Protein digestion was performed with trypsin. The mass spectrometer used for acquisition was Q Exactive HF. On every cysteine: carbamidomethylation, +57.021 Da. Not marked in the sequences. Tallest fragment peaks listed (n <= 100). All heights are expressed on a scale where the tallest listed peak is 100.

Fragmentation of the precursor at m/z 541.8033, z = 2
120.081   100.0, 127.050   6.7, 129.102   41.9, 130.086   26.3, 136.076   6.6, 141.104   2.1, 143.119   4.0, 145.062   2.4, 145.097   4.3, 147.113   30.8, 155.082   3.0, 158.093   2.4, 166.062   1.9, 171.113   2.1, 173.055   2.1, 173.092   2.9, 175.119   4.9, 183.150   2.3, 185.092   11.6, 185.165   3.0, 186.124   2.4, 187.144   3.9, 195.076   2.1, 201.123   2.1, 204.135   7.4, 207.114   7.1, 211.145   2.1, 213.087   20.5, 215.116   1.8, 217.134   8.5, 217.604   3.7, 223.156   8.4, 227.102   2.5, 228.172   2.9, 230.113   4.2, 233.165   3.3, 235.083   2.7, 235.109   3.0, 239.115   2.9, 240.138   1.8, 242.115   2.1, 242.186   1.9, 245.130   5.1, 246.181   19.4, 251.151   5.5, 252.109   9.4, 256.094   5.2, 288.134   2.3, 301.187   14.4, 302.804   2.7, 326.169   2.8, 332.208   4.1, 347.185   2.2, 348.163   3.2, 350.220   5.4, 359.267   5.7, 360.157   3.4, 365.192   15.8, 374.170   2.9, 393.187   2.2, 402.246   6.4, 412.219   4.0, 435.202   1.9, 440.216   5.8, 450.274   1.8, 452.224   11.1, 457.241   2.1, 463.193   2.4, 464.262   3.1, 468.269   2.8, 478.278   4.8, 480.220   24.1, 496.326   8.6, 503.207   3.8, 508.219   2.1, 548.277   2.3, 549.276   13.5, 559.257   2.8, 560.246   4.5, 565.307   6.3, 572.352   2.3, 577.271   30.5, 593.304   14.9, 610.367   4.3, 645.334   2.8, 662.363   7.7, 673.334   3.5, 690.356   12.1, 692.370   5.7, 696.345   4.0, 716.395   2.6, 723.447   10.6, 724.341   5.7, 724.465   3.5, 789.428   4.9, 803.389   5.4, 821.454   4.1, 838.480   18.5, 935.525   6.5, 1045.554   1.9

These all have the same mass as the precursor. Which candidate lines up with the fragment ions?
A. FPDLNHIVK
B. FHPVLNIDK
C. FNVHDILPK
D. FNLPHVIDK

Option: A; peptide: FPDLNHIVK.

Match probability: 99%
Annotated peaks:
147.113	y1+
246.181	y2+
359.267	y3+
496.326	y4+
610.367	y5+
723.447	y6+
838.480	y7+
935.525	y8+
468.269	y8++
245.130	b2+
360.157	b3+
724.341	b6+
129.102	y1-H2O+
130.086	y1-NH3+
228.172	y2-H2O+
821.454	y7-NH3+
217.134	a2+
696.345	a6+
326.169	PDL internal
350.220	HIV internal
365.192	LNH internal
440.216	PDLN internal
464.262	NHIV internal
478.278	LNHI internal
480.220	DLNH internal
577.271	PDLNH internal
690.356	PDLNHI internal
120.081	immonium F